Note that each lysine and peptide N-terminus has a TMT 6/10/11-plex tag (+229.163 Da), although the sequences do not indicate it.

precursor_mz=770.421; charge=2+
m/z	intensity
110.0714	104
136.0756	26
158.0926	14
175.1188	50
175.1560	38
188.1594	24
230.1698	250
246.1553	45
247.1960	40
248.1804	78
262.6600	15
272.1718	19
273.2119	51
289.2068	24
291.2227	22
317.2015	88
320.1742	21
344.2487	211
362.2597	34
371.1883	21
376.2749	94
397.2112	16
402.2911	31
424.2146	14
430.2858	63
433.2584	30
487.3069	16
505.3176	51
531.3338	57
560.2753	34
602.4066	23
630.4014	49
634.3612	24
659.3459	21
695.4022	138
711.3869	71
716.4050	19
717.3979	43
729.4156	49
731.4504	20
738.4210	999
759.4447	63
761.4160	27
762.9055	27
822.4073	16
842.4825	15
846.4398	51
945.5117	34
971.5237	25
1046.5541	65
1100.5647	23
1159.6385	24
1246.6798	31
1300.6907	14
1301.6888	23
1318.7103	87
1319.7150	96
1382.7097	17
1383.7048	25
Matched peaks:
  376.2749 y1 +K
  505.3176 y2 +E
  634.3612 y3 +E
  317.2015 b1 +S
  430.2858 b2 +I
  531.3338 b3 +T
  630.4014 b4 +V
  759.4447 b5 +E
  487.3069 y2-H2O
  717.3979 y4-CH4SO
  846.4398 y5-CH4SO
  945.5117 y6-CH4SO
  1046.5541 y7-CH4SO
  1159.6385 y8-CH4SO
  842.4825 b6-CH4SO
  971.5237 b7-CH4SO
  1100.5647 b8-CH4SO
  289.2068 a1
  402.2911 a2
  602.4066 a4
  731.4504 a5
  738.4210 parent-CH4SO^2+
  761.4160 parent-H2O^2+
  230.1698 intact tag
Matches:
  SITVEM[Oxidation]EEK [very high, 99%]
Modified residues: oxidation on M6 | Monoisotopic mass: 1538.8268 Da | Intensity explained: 58% | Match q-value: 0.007 | Source protein: Nuclear segregation protein (PF3D7_0617200, C6KT13) | Location: 234-242

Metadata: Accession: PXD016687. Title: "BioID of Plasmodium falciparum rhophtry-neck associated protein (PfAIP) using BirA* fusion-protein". Sample source (organism): Plasmodium falciparum. The study characterises the rhoptry protein ARO and its interacting protein AIP in Plasmodium falciparum and their role in red blood cell invasion. Proximity biotinylation (DiQ-BioID) was used: parasites expressing PfAIP-2xFKBP-GFP and a mCherry-FRB-BirA* ligase were split into rapalog-treated and untreated cultures, biotinylated proteins were enriched and compared by TMT labelling. The digest was prepared with trypsin.